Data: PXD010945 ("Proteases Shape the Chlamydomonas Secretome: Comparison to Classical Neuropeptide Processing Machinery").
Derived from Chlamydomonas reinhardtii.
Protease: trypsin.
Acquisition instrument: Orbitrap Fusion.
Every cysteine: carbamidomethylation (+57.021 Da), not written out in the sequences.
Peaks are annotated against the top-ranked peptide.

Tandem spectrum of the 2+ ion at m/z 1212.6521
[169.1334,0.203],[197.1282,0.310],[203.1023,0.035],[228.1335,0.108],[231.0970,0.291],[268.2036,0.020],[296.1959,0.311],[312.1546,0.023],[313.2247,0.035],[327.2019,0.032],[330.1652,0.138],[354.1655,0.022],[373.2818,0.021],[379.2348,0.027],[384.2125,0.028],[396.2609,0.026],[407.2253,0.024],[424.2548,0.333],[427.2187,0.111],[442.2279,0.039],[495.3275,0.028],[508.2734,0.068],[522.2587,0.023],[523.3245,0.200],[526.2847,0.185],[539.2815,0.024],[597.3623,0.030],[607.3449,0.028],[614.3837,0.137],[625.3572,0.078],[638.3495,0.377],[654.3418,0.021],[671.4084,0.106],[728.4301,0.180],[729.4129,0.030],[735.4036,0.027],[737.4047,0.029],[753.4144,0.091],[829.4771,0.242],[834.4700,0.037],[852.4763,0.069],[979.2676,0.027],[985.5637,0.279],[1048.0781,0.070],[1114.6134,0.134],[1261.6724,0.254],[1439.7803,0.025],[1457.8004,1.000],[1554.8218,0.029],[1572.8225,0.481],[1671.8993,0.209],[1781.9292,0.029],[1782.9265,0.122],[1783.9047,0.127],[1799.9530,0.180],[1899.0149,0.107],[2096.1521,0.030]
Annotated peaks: 373.2818: y3 +LIK, 614.3837: y6 +PGS, 671.4084: y7 +G, 728.4301: y8 +G, 829.4771: y9 +T, 985.5637: y11 +GV, 1114.6134: y12 +E, 1261.6724: y13 +F, 1457.8004: y15 +PV, 729.4129: y15(2+), 1572.8225: y16 +D, 1671.8993: y17 +V, 1799.9530: y18 +Q, 1899.0149: y19 +V, 1048.0781: y21(2+) +PV, 231.0970: b2 +TE, 330.1652: b3 +V, 427.2187: b4 +P, 526.2847: b5 +V, 625.3572: b6 +V, 753.4144: b7 +Q, 852.4763: b8 +V, 597.3623: y6-17, 1439.7803: y15-18, 1554.8218: y16-18, 1781.9292: y18-18, 1782.9265: y18-17, 312.1546: b3-18, 508.2734: b5-18, 607.3449: b6-18, 735.4036: b7-18, 834.4700: b8-18, 203.1023: a2, 169.1334: VP-28 internal, 197.1282: VP internal, 228.1335: VQ internal, 296.1959: VPV internal, 327.2019: VVQ internal, 424.2548: PVVQ internal, 442.2279: VQVD internal, 523.3245: PVVQV internal, 638.3495: PVVQVD internal
Candidates, best first:
1) TEVPVVQVDPVFEGVTGGPGSLIK (prob. 99%)
PTMs: none | Chemical formula: C110H178N26O35 | Explained intensity: 93% | Cleavages seen: 16 of 23 | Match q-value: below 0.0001 | Precursor neutral mass: 2423.290 Da